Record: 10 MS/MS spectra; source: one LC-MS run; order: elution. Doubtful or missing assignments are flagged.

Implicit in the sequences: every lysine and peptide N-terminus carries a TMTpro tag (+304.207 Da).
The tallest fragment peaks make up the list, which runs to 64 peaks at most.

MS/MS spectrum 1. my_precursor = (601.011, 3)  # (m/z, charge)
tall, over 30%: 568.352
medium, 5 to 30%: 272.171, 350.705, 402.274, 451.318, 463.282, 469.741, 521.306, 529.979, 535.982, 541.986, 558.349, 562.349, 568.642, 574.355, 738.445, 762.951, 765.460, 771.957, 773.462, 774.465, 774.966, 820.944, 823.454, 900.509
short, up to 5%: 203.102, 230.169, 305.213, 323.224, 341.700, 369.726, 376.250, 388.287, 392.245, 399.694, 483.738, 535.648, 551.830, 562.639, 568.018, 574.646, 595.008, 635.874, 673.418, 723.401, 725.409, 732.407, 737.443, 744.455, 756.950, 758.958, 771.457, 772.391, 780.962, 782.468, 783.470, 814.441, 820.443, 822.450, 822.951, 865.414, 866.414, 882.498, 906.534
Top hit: ASPLASS(ph)PVRK
Reliability: 0.50
Alternative assignments: ASPLAS(ph)SPVRK, 0.10; something unlisted, 0.40
Fragment ions for the first candidate:
| m/z | ion |
|---|---|
| 451.318 | y1 +K |
| 402.274 | y4++ +PVR |
| 376.250 | b1 +A |
| 463.282 | b2 +S |
| 673.418 | b4 +PL |
| 744.455 | b5 +A |
| 900.509 | b7-H3PO4 |
| 568.352 | precursor-H3PO4+++ |
| 595.008 | precursor-H2O+++ |
| 305.213 | whole tag |

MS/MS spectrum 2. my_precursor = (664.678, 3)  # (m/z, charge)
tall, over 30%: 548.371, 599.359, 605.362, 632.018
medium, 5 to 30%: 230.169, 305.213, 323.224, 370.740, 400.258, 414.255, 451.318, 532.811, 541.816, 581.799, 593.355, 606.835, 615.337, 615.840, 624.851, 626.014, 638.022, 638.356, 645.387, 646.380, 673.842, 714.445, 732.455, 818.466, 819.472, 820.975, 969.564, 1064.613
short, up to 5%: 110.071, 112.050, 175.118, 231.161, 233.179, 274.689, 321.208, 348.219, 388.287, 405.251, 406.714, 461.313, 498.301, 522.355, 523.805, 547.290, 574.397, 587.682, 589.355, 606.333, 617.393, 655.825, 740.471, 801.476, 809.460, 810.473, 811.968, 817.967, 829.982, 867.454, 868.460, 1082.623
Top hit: RLPS(ph)SPAS(ph)PSPK
Reliability: 0.45
Alternative assignments: RLPS(ph)SPASPS(ph)PK, 0.40; RLPSS(ph)PAS(ph)PSPK, 0.05; RLPSS(ph)PASPS(ph)PK, 0.05
Fragment ions for the first candidate:
| m/z | ion |
|---|---|
| 451.318 | y1 +K |
| 548.371 | y2 +P |
| 274.689 | y2++ |
| 732.455 | y4 +PS |
| 461.313 | b1 +R |
| 231.161 | b1++ |
| 574.397 | b2 +L |
| 547.290 | b7++ |
| 617.393 | y3-H2O |
| 714.445 | y4-H2O |
| 801.476 | y5-H3PO4 |
| 969.564 | y7-H3PO4 |
| 740.471 | b4-H3PO4 |
| 370.740 | b4-H3PO4++ |
| 414.255 | b5-H3PO4++ |
| 498.301 | b7-H3PO4++ |
| 581.799 | b8-H3PO4++ |
| 673.842 | b10-H3PO4++ |
| 632.018 | precursor-H3PO4+++ |
| 305.213 | whole tag |

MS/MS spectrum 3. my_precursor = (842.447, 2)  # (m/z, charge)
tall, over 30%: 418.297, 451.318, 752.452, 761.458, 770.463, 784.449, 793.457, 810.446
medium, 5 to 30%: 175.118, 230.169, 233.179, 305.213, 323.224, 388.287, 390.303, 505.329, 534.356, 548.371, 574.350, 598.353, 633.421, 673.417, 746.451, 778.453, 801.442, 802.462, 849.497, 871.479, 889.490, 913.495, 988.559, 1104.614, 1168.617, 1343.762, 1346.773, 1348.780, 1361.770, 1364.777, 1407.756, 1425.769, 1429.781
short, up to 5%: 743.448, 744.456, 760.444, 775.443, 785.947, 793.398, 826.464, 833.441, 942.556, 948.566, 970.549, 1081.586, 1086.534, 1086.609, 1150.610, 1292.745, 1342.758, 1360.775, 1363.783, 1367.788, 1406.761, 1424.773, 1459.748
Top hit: ISS(ph)VSEVM(ox)K
Reliability: 0.98
Stretches of unproven order: S3-V4, E6-V7
Fragment ions:
| m/z | ion |
|---|---|
| 451.318 | y1 +K |
| 598.353 | y2 +M(ox) |
| 826.464 | y4 +EV |
| 913.495 | y5 +S |
| 418.297 | b1 +I |
| 505.329 | b2 +S |
| 1086.534 | b7 |
| 534.356 | y2-CH4SO |
| 633.421 | y3-CH4SO |
| 849.497 | y5-CH4SO |
| 948.566 | y6-CH4SO |
| 1081.586 | y7-H3PO4 |
| 1168.617 | y8-H3PO4 |
| 574.350 | b3-H3PO4 |
| 673.417 | b4-H3PO4 |
| 760.444 | b5-H3PO4 |
| 889.490 | b6-H3PO4 |
| 988.559 | b7-H3PO4 |
| 390.303 | a1 |
| 793.457 | precursor-H3PO4++ |
| 810.446 | precursor-CH4SO++ |
| 833.441 | precursor-H2O++ |
| 305.213 | whole tag |

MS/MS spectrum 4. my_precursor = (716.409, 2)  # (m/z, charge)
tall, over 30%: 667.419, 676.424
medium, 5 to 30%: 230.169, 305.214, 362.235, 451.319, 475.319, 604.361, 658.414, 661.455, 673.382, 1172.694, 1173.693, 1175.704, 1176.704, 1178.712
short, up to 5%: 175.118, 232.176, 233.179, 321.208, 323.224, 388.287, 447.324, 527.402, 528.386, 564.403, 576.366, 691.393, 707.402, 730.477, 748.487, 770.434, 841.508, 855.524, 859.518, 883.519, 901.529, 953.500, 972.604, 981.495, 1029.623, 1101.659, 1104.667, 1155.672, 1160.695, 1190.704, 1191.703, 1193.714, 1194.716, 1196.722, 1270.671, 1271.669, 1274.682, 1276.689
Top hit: GLES(ph)PLK
Reliability: 0.99
Stretches of unproven order: none
Fragment ions:
| m/z | ion |
|---|---|
| 451.319 | y1 +K |
| 564.403 | y2 +L |
| 661.455 | y3 +P |
| 362.235 | b1 +G |
| 475.319 | b2 +L |
| 604.361 | b3 +E |
| 981.495 | b6 +S(ph)PL |
| 730.477 | y4-H3PO4 |
| 859.518 | y5-H3PO4 |
| 972.604 | y6-H3PO4 |
| 673.382 | b4-H3PO4 |
| 770.434 | b5-H3PO4 |
| 883.519 | b6-H3PO4 |
| 447.324 | a2 |
| 576.366 | a3 |
| 953.500 | a6 |
| 667.419 | precursor-H3PO4++ |
| 707.402 | precursor-H2O++ |
| 305.214 | whole tag |

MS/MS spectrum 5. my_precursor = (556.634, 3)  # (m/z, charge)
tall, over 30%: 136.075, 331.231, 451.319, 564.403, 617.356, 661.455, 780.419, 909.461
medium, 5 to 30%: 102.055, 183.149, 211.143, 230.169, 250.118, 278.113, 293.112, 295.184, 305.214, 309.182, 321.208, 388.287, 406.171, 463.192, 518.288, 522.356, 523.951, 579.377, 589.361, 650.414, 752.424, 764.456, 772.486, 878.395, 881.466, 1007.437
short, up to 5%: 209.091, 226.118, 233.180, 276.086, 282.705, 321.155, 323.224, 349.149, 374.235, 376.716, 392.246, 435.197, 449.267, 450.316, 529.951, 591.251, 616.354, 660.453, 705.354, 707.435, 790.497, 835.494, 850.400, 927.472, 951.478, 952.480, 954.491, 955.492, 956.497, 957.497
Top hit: SGS(ph)VYEPLK
Reliability: 0.99
Stretches of unproven order: S3-Y5
Fragment ions:
| m/z | ion |
|---|---|
| 451.319 | y1 +K |
| 564.403 | y2 +L |
| 282.705 | y2++ |
| 661.455 | y3 +P |
| 331.231 | y3++ |
| 790.497 | y4 +E |
| 392.246 | b1 +S |
| 449.267 | b2 +G |
| 878.395 | b5 +S(ph)VY |
| 1007.437 | b6 +E |
| 772.486 | y4-H2O |
| 518.288 | b3-H3PO4 |
| 617.356 | b4-H3PO4 |
| 780.419 | b5-H3PO4 |
| 909.461 | b6-H3PO4 |
| 850.400 | a5 |
| 183.149 | internal PL-CO |
| 211.143 | internal PL |
| 293.112 | internal YE |
| 102.055 | E immonium |
| 136.075 | Y immonium |
| 305.214 | whole tag |

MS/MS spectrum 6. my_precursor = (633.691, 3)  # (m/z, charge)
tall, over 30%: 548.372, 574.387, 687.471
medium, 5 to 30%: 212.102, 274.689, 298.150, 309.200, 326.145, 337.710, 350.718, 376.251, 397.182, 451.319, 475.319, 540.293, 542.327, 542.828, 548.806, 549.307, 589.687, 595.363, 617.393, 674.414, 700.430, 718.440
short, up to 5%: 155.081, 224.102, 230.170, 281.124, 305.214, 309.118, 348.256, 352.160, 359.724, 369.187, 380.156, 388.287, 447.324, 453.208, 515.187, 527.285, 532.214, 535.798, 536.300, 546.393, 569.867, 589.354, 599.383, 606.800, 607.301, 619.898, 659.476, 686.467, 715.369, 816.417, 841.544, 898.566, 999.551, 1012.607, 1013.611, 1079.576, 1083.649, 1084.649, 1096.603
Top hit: AVVLPGGNATS(ph)PK
Reliability: 0.99
Stretches of unproven order: P5-G6
Fragment ions:
| m/z | ion |
|---|---|
| 451.319 | y1 +K |
| 548.372 | y2 +P |
| 274.689 | y2++ |
| 715.369 | y3 +S(ph) |
| 816.417 | y4 +T |
| 606.800 | y9++ |
| 376.251 | b1 +A |
| 475.319 | b2 +V |
| 574.387 | b3 +V |
| 687.471 | b4 +L |
| 841.544 | b6 +PG |
| 898.566 | b7 +G |
| 1012.607 | b8 +N |
| 1083.649 | b9 +A |
| 617.393 | y3-H3PO4 |
| 309.200 | y3-H3PO4++ |
| 718.440 | y4-H3PO4 |
| 359.724 | y4-H3PO4++ |
| 348.256 | a1 |
| 447.324 | a2 |
| 546.393 | a3 |
| 659.476 | a4 |
| 155.081 | internal PG |
| 212.102 | internal PGG |
| 326.145 | internal PGGN |
| 397.182 | internal PGGNA |
| 305.214 | whole tag |
| 607.301 | y9++ isotope |
| 1013.611 | b8 isotope |
| 1084.649 | b9 isotope |

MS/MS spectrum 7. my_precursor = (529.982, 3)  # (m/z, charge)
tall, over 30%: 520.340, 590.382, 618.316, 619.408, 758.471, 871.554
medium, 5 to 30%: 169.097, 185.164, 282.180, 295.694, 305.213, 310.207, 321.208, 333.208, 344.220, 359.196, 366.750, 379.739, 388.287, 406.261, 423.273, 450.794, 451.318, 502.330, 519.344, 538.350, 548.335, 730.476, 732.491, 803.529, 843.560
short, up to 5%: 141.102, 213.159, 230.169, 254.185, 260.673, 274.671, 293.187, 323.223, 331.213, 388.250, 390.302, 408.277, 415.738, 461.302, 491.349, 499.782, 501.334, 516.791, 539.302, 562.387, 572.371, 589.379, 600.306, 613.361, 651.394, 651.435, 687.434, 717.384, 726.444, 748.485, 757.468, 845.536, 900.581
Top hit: TIAPALVS(ph)K
Reliability: 0.99
Stretches of unproven order: none
Fragment ions:
| m/z | ion |
|---|---|
| 451.318 | y1 +K |
| 618.316 | y2 +S(ph) |
| 717.384 | y3 +V |
| 359.196 | y3++ |
| 415.738 | y4++ +L |
| 499.782 | y6++ +PA |
| 406.261 | b1 +T |
| 519.344 | b2 +I |
| 590.382 | b3 +A |
| 687.434 | b4 +P |
| 758.471 | b5 +A |
| 871.554 | b6 +L |
| 520.340 | y2-H3PO4 |
| 600.306 | y2-H2O |
| 260.673 | y2-H3PO4++ |
| 619.408 | y3-H3PO4 |
| 310.207 | y3-H3PO4++ |
| 732.491 | y4-H3PO4 |
| 366.750 | y4-H3PO4++ |
| 803.529 | y5-H3PO4 |
| 900.581 | y6-H3PO4 |
| 450.794 | y6-H3PO4++ |
| 501.334 | b2-H2O |
| 572.371 | b3-H2O |
| 491.349 | a2 |
| 562.387 | a3 |
| 730.476 | a5 |
| 843.560 | a6 |
| 141.102 | internal AP-CO |
| 169.097 | internal AP |
| 185.164 | internal LV-CO |
| 213.159 | internal LV |
| 282.180 | internal IAP |
| 305.213 | whole tag |

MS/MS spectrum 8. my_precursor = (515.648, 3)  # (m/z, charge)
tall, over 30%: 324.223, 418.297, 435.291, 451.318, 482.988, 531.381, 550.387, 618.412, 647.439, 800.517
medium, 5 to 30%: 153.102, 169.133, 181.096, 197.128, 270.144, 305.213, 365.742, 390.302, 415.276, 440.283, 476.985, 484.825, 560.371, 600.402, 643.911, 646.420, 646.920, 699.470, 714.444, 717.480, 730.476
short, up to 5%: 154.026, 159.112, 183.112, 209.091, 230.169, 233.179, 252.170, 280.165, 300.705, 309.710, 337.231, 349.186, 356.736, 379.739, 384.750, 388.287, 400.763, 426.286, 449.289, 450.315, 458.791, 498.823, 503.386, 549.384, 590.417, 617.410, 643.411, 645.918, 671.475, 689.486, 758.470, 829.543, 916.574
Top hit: LLSTSTWK at M+1
Reliability: 0.80
Alternative assignments: something unlisted, 0.20
Fragment ions:
| m/z | ion |
|---|---|
| 451.318 | y1 +K |
| 418.297 | b1 +L |
| 531.381 | b2 +L |
| 618.412 | b3 +S |
| 600.402 | b3-H2O |
| 390.302 | a1 |
| 503.386 | a2 |
| 590.417 | a3 |
| 305.213 | whole tag |

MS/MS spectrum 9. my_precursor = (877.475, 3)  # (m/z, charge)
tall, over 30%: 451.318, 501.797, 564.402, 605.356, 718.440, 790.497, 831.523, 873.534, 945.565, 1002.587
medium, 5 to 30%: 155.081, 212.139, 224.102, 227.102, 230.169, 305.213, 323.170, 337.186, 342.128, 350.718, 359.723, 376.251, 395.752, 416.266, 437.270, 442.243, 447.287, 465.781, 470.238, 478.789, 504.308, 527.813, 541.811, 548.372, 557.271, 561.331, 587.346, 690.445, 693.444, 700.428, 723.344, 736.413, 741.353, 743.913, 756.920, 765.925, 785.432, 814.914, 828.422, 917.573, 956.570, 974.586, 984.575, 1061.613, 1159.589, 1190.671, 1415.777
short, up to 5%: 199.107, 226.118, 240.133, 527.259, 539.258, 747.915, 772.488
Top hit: AAGTLLNGPPQFSTT(ph)PEIK
Reliability: 0.98
Stretches of unproven order: P9-F12, S13-T15
Fragment ions:
| m/z | ion |
|---|---|
| 451.318 | y1 +K |
| 564.402 | y2 +I |
| 693.444 | y3 +E |
| 790.497 | y4 +P |
| 395.752 | y4++ |
| 1159.589 | y7 +STT(ph) |
| 814.914 | y11++ |
| 376.251 | b1 +A |
| 447.287 | b2 +A |
| 504.308 | b3 +G |
| 605.356 | b4 +T |
| 718.440 | b5 +L |
| 831.523 | b6 +L |
| 945.565 | b7 +N |
| 1002.587 | b8 +G |
| 772.488 | y4-H2O |
| 873.534 | y5-H3PO4 |
| 437.270 | y5-H3PO4++ |
| 974.586 | y6-H3PO4 |
| 1061.613 | y7-H3PO4 |
| 765.925 | y11-H3PO4++ |
| 587.346 | b4-H2O |
| 700.428 | b5-H2O |
| 984.575 | b8-H2O |
| 690.445 | a5 |
| 917.573 | a7 |
| 155.081 | internal GP |
| 199.107 | internal PE-CO |
| 226.118 | internal PQ |
| 227.102 | internal PE |
| 323.170 | internal PPQ |
| 470.238 | internal PPQF |
| 557.271 | internal PPQFS |
| 305.213 | whole tag |

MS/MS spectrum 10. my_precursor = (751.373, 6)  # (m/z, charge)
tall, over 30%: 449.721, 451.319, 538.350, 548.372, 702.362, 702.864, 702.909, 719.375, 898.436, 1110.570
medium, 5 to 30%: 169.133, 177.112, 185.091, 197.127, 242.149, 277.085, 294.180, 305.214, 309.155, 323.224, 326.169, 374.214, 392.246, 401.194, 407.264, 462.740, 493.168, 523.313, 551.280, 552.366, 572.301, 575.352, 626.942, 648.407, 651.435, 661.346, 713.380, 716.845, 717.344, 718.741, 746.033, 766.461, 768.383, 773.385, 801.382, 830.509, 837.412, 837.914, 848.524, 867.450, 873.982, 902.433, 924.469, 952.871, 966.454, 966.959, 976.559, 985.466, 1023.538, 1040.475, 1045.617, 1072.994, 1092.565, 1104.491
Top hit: EASS(ph)PPTHIQLQEEM(ox)EPVEGPAPPVLIQLSPPNTDAGAR
Reliability: 0.55
Alternative assignments: EAS(ph)SPPTHIQLQEEM(ox)EPVEGPAPPVLIQLSPPNTDAGAR, 0.30
Fragment ions for the first candidate:
| m/z | ion |
|---|---|
| 374.214 | y4 |
| 801.382 | y8 |
| 401.194 | y8++ |
| 898.436 | y9 +P |
| 449.721 | y9++ |
| 985.466 | y10 +S |
| 716.845 | b10++ |
| 773.385 | b11++ +L |
| 837.412 | b12++ +Q |
| 966.454 | b14++ +EE |
| 1104.491 | b16++ +M(ox)E |
| 661.346 | b4-H3PO4 |
| 294.180 | internal PPV |
| 309.155 | internal PPN |
| 326.169 | internal EPV |
| 407.264 | internal PPVL |
| 551.280 | internal PVEGPA |
| 575.352 | internal PAPPVL |
| 648.407 | internal PPVLIQ |
| 305.214 | whole tag |
| 717.344 | b10++ isotope |
| 837.914 | b12++ isotope |
| 966.959 | b14++ isotope |

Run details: Recorded for this sample: fraction: 1. The digestion used trypsin. The experiment used HCD for fragmentation.